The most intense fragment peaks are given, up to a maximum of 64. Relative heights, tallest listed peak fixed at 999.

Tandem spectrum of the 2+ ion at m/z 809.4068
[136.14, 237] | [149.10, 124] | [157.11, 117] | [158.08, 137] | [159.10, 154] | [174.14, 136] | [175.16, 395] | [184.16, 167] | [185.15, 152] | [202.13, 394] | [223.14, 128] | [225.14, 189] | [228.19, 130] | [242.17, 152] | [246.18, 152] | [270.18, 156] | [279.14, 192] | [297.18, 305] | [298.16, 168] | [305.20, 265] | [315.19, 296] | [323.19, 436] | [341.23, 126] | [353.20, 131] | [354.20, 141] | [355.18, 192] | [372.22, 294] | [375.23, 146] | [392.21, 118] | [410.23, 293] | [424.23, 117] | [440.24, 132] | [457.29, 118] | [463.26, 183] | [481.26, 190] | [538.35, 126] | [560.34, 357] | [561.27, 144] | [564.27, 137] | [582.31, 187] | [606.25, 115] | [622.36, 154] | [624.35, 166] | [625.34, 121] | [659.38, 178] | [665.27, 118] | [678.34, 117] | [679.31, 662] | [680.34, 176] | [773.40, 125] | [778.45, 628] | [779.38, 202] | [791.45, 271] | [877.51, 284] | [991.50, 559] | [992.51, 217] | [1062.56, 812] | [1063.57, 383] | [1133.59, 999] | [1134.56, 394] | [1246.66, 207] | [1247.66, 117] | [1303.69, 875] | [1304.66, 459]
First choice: NSIGLAANVVGSC[+57.0215]AER, probability 0.99
Mods: carbamidomethylation on C13; Formula: C65H112N22O24S; Monoisotopic mass: 1616.7941 Da; Error: +3.1 ppm; Intensity explained: 62%; Protein's organism: Trypanosoma brucei; Order taken from the database: N1-S2, S12-C13, A14-E15
What each peak is: 157.11 = y1-H2O, 174.14 = a2, 175.16 = y1, 184.16 = b2-H2O, 202.13 = b2, 297.18 = b3-H2O, 315.19 = b3, 354.20 = b4-H2O, 355.18 = b4-NH3, 372.22 = b4, 375.23 = y3, 457.29 = a5, 538.35 = b6-H2O, 622.36 = y5, 679.31 = y6, 680.34 = y6 13C, 778.45 = y7, 779.38 = y7 13C, 877.51 = y8, 991.50 = y9, 992.51 = y9 13C, 1062.56 = y10, 1063.57 = y10 13C, 1133.59 = y11, 1134.56 = y11 13C, 1246.66 = y12, 1247.66 = y12 13C, 1303.69 = y13, 1304.66 = y13 13C

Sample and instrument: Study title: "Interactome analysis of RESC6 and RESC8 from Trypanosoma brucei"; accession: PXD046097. The material is from Trypanosoma brucei. Recorded for this sample: strain: procyclic form 29-13; material: mitochondrial extract; extract: streptavidin pulldown of biotinylated proteins; genotype: RESC8-TurboID, RESC14 RNAi. Digestion was done with trypsin. Instrument = Orbitrap Fusion Lumos; fragmentation = HCD. Low-resolution MS/MS; allow 0.5 m/z on fragment masses.